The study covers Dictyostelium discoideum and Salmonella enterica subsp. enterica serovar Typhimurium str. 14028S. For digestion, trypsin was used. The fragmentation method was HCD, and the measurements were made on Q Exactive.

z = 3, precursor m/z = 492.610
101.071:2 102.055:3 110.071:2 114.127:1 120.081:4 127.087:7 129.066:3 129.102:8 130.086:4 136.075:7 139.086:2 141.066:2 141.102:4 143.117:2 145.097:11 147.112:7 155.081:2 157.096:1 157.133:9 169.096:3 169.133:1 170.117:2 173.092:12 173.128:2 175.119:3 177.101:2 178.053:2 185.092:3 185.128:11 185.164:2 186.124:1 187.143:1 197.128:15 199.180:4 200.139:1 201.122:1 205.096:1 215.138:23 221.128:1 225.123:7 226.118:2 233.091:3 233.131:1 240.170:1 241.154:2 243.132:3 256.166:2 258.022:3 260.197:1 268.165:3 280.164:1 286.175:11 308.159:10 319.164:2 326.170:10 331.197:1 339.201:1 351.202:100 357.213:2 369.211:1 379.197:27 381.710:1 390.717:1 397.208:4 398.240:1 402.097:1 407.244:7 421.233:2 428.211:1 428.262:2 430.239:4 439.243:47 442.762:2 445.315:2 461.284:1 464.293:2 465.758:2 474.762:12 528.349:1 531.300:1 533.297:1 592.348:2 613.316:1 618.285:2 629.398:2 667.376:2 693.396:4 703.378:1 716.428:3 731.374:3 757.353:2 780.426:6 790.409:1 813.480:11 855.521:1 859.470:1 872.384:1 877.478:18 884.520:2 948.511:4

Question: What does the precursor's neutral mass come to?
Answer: It is 1474.808 Da, since (m/z − 1.00728) × 3 gives that value.

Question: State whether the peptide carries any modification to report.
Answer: Yes, it carries oxidation on M10 and carbamidomethylation on K11.

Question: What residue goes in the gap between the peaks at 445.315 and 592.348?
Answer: Gap 147.033: methionine (M) with oxidation, residue mass 147.035.

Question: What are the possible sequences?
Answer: ELTALAPSTM[Oxidation]K[Carbamidomethyl]IK
How sure: strong

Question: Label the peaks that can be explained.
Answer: 102.055 (a1) | 129.102 (y1-H2O) | 130.086 (y1-NH3) | 147.112 (y1) | 215.138 (a2) | 225.123 (b2-H2O) | 243.132 (b2) | 256.166 (int ALA) | 260.197 (y2) | 268.165 (int LTA-H2O) | 286.175 (int LTA) | 326.170 (b3-H2O) | 357.213 (int TALA) | 369.211 (int LAPS) | 381.710 (y6-H2O²⁺) | 390.717 (y6²⁺) | 397.208 (b4-H2O) | 407.244 (y7-CH4SO²⁺) | 430.239 (y7-H2O²⁺) | 439.243 (y7²⁺) | 442.762 (y8-CH4SO²⁺) | 445.315 (y3) | 465.758 (y8-H2O²⁺) | 474.762 (y8²⁺) | 528.349 (y4-CH4SO) | 531.300 (y9²⁺) | 592.348 (y4) | 629.398 (y5-CH4SO) | 693.396 (y5) | 716.428 (y6-CH4SO) | 731.374 (int PSTM[Oxidation]K[Carbamidomethyl]I) | 780.426 (y6) | 813.480 (y7-CH4SO) | 859.470 (y7-H2O) | 877.478 (y7) | 884.520 (y8-CH4SO) | 948.511 (y8)

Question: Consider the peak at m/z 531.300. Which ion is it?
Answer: The ion y9²⁺ accounts for m/z 531.300: the last 9 residues (LAPSTMKIK), charge 2+.

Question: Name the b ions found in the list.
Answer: b2.

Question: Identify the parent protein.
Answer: Major actin (act1, P07830, Dictyostelium discoideum), residues 317 to 329 (shared; other genes: 8).